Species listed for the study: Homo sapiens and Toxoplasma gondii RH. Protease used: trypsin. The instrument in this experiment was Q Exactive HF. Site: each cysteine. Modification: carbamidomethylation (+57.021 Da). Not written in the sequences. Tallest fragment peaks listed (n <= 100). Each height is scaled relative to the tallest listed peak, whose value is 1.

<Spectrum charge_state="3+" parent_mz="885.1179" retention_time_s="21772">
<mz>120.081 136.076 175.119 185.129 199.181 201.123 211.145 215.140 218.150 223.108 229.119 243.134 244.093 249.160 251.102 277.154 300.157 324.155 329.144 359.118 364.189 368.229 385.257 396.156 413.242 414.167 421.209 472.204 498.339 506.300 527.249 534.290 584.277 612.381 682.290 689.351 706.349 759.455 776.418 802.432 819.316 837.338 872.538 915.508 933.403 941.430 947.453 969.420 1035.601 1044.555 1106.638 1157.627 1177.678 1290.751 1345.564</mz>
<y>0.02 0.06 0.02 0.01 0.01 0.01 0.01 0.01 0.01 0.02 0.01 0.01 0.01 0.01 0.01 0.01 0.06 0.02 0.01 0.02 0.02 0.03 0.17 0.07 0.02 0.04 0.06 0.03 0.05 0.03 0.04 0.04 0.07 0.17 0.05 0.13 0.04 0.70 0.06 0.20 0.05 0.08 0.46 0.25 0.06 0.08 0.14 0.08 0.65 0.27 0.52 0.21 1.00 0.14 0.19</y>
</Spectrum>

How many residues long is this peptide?
Its length is 24 residues.

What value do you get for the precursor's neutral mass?
2652.332 Da. Working: subtract the proton mass 1.00728 from the m/z, then multiply by 3.

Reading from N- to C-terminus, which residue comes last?
Arginine (R).

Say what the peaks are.
m/z 175.119: y1 +R
m/z 385.257: y3 +PL
m/z 498.339: y4 +I
m/z 612.381: y5 +N
m/z 759.455: y6 +F
m/z 872.538: y7 +L
m/z 1035.601: y8 +Y
m/z 1106.638: y9 +A
m/z 1177.678: y10 +A
m/z 1290.751: y11 +L
m/z 251.102: b2 +YS
m/z 414.167: b3 +Y
m/z 527.249: b4 +L
m/z 584.277: b5 +G
m/z 368.229: y3-NH3
m/z 396.156: b3-H2O
m/z 1345.564: b13-H2O
m/z 223.108: a2
m/z 185.129: int. LA
m/z 211.145: int. IP
m/z 215.140: int. TL
m/z 249.160: int. YL-CO
m/z 277.154: int. YL
m/z 364.189: int. SYL
m/z 421.209: int. SYLG
m/z 120.081: immonium F
m/z 136.076: immonium Y

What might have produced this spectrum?
YSYLGGFDGTSNTLAAYLFNIPLR
Conf.: 99%

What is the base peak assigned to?
That's y10 at m/z 1177.678, in other words the last 10 residues (AAYLFNIPLR), charge 1+.

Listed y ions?
y1, y3, y4, y5, y6, y7, y8, y9, y10 and y11.